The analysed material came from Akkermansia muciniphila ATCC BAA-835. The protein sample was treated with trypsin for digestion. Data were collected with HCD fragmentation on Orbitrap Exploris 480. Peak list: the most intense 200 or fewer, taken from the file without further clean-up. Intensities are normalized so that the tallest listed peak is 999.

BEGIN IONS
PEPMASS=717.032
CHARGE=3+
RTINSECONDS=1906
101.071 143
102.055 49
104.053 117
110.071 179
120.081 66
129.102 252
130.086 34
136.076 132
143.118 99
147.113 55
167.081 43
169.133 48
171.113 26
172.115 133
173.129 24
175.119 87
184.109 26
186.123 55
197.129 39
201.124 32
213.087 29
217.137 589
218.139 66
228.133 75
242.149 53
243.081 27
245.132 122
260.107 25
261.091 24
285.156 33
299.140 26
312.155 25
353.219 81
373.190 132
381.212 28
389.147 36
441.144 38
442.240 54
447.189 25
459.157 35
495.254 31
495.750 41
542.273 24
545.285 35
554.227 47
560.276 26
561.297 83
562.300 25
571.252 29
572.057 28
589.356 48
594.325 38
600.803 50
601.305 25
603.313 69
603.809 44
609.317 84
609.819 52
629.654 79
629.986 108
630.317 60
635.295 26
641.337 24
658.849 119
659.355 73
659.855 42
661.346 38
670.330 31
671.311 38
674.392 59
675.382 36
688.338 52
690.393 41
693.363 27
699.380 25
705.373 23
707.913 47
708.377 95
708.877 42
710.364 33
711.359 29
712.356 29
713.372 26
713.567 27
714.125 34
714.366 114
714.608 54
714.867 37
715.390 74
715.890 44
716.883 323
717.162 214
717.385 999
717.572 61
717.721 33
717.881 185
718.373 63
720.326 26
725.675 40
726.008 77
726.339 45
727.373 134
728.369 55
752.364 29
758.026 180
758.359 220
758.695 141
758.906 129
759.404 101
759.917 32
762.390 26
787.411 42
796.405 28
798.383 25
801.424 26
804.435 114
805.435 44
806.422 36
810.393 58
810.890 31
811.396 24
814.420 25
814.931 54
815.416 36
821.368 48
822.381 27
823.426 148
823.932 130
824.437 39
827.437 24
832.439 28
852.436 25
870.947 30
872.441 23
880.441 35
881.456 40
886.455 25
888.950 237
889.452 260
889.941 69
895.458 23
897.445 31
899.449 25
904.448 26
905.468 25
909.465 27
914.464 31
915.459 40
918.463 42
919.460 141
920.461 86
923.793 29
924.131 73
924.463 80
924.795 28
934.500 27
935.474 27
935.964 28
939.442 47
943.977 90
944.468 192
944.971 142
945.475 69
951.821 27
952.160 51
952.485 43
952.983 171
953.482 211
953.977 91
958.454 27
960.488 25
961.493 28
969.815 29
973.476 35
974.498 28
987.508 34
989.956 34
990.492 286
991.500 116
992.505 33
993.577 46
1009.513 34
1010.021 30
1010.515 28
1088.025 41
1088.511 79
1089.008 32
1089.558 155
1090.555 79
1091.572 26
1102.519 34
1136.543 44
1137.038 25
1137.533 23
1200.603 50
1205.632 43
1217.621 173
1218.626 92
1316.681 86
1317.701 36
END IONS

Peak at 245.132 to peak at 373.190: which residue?
The step is 128.058; glutamine (Q) has residue mass 128.059 and matches it.

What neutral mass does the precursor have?
Applying (m/z − 1.00728) × 3 yields 2148.074 Da.

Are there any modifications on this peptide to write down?
Negative.

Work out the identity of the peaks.
y1 at 147.113, y7 at 690.393, y8 at 804.435, y9 at 919.460, y10 at 990.492, y10++ at 495.750, y11 at 1089.558, y11++ at 545.285, y12 at 1217.621, y12++ at 609.317, y13 at 1316.681, y13++ at 658.849, y14++ at 715.390, y15++ at 758.906, y16++ at 823.426, y17++ at 888.950, y18++ at 952.983, y19++ at 1009.513, b2 at 245.132, b3 at 373.190, y1-H2O at 129.102, y1-NH3 at 130.086, y2-NH3 at 201.124, y8-NH3 at 787.411, y10-NH3 at 973.476, y12-NH3 at 1200.603, y12-NH3++ at 600.803, y16-H2O++ at 814.420, y17-NH3++ at 880.441, y18-H2O++ at 943.977, y18-NH3++ at 944.468, a2 at 217.137, prec-NH3+++ at 711.359, VA-CO internal at 143.118, VA internal at 171.113, VQ internal at 228.133, IQ internal at 242.149, ME-H2O internal at 243.081, QM internal at 260.107, ME internal at 261.091, QME internal at 389.147, Imm-Q at 101.071, Imm-E at 102.055, Imm-M at 104.053, a2 M+1 at 218.139, y12-NH3++ M+1 at 601.305, y12++ M+1 at 609.819, y13++ M+1 at 659.355, y13++ M+2 at 659.855, y14++ M+1 at 715.890, y15++ M+1 at 759.404, y8 M+1 at 805.435, y16++ M+1 at 823.932, y16++ M+2 at 824.437, y17++ M+1 at 889.452, y9 M+1 at 920.461, y18-NH3++ M+1 at 944.971, y18-NH3++ M+2 at 945.475, y18++ M+1 at 953.482, y18++ M+2 at 953.977, y10 M+1 at 991.500, y10 M+2 at 992.505, y19++ M+1 at 1010.021, y19++ M+2 at 1010.515, y11 M+1 at 1090.555, y12 M+1 at 1218.626

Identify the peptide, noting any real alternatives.
MIQMESLVQVADNTGARSAK, probability 99%

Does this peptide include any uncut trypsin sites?
1 (after R17).

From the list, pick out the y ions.
y1, y7, y8, y9, y10, y11, y12, y13, y14, y15, y16, y17, y18 and y19.

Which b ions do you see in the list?
b2 and b3.